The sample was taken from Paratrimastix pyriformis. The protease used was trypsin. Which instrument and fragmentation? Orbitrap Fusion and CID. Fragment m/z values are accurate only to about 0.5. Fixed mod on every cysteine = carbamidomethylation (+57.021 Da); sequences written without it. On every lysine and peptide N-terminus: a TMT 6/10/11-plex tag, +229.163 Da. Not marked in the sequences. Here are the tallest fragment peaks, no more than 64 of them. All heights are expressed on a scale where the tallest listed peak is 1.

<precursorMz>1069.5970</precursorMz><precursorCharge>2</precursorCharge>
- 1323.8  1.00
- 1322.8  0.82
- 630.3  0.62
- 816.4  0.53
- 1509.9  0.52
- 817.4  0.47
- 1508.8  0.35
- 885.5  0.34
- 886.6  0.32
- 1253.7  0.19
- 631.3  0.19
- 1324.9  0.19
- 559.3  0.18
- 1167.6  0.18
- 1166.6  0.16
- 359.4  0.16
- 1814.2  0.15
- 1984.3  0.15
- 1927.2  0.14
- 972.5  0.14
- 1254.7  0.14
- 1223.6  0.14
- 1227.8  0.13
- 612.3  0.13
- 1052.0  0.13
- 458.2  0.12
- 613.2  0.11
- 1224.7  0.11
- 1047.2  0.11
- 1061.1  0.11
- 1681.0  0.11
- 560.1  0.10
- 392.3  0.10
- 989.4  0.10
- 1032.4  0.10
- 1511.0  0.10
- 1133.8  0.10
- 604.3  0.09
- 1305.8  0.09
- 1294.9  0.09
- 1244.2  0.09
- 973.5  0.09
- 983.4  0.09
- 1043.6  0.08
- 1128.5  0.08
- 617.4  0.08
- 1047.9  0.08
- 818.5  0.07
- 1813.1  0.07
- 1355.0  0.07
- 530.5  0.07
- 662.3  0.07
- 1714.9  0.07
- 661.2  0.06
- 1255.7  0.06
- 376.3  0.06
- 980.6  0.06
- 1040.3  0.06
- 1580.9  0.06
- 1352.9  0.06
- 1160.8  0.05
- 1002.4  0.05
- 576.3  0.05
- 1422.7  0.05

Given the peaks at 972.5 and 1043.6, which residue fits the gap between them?
The gap comes to 71.1. The residue that fits is alanine (A), residue mass 71.0.

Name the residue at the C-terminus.
Histidine, H.

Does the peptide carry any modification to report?
No reportable modification.

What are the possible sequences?
* EVTAPGTPLAGVPFFVLGH (prob. 99%)

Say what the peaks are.
* 1322.8 = b12+
* 630.3 = b4+
* 816.4 = y7+
* 1508.8 = y15+
* 885.5 = b7+
* 1253.7 = y12+
* 631.3 = b4+ isotope
* 559.3 = b3+
* 1166.6 = b10+
* 972.5 = y9+
* 1254.7 = y12+ isotope
* 1223.6 = b11+
* 612.3 = b4-H2O+
* 458.2 = b2+
* 1224.7 = b11+ isotope
* 1681.0 = y17+
* 973.5 = y9+ isotope
* 1043.6 = y10+
* 1813.1 = b16+

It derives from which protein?
Alpha/beta hydrolase (PAPYR_7839, A0ABQ8UHB1), residues 103 to 121.

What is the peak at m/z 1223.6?
mz=1223.6; ion=b11+; description=the first 11 residues (EVTAPGTPLAG), charge 1+

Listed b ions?
b2, b3, b4, b7, b10, b11, b12 and b16.

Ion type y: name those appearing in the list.
y7, y9, y10, y12, y15 and y17.